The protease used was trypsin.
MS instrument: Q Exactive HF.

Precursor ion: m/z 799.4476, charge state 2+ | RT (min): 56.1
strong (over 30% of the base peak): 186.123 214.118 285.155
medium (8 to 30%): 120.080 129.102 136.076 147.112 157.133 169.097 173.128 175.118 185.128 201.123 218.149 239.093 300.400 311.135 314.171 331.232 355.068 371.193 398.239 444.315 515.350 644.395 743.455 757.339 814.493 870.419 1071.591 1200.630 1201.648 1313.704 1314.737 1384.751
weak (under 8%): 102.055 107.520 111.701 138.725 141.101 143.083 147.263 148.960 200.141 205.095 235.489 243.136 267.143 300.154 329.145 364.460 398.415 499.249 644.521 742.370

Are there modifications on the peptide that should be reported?
The answer is no.

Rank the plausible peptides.
NVALEEQAVEALLAK 0.90

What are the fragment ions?
214.118 is b2 | 186.123 is a2 | 285.155 is b3 | 1200.630 is y11 | 1384.751 is y13 | 814.493 is y8 | 515.350 is y5 | 1071.591 is y10 | 157.133 is int(AL-CO) | 185.128 is int(AL) | 147.112 is y1 | 331.232 is y3 | 644.395 is y6 | 129.102 is y1-H2O | 201.123 is y2-NH3 | 743.455 is y7 | 444.315 is y4 | 311.135 is int(EQA-H2O) | 1313.704 is y12 | 398.239 is b4 | 371.193 is int(AVEA) | 314.171 is int(ALE) | 218.149 is y2 | 102.055 is immonium E | 300.154 is int(AVE) | 329.145 is int(EQA) | 267.143 is b3-H2O